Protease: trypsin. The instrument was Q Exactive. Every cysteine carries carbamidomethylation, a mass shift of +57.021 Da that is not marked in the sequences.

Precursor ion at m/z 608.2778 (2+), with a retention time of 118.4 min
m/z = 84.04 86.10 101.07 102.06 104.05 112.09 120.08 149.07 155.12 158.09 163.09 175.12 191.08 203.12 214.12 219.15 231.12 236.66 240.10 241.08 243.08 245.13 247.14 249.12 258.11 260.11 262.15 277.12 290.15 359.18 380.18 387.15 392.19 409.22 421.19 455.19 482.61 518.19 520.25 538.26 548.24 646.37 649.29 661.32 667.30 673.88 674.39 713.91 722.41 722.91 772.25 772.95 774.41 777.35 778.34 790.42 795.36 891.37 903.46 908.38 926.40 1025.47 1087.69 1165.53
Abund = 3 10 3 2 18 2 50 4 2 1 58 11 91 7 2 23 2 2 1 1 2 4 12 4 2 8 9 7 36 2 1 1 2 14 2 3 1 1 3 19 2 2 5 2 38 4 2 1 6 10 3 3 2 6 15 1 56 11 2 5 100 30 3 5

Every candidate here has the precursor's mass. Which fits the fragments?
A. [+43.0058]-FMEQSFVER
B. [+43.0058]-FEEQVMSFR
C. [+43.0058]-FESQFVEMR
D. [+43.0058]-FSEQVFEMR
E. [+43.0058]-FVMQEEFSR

E = [+43.0058]-FVMQEEFSR.

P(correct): 0.90
Annotation: 84.04 E-18 immonium | 101.07 Q immonium | 102.06 E immonium | 104.05 M immonium | 112.09 R-17 immonium | 120.08 F immonium | 158.09 y1-17 | 163.09 a1 | 175.12 y1 | 191.08 b1 | 203.12 int(VM-28) | 231.12 int(VM) | 245.13 y2-17 | 249.12 int(EF-28) | 258.11 int(QE) | 260.11 int(MQ) | 262.15 y2 | 277.12 int(EF) | 290.15 b2 | 359.18 int(VMQ) | 387.15 int(QEE) | 392.19 y3-17 | 409.22 y3 | 421.19 b3 | 455.19 y7-17^2 | 518.19 int(MQEE) | 520.25 y4-18 | 538.26 y4 | 649.29 y5-18 | 667.30 y5 | 777.35 y6-18 | 778.34 y6-17 | 795.36 y6 | 926.40 y7 | 1025.47 y8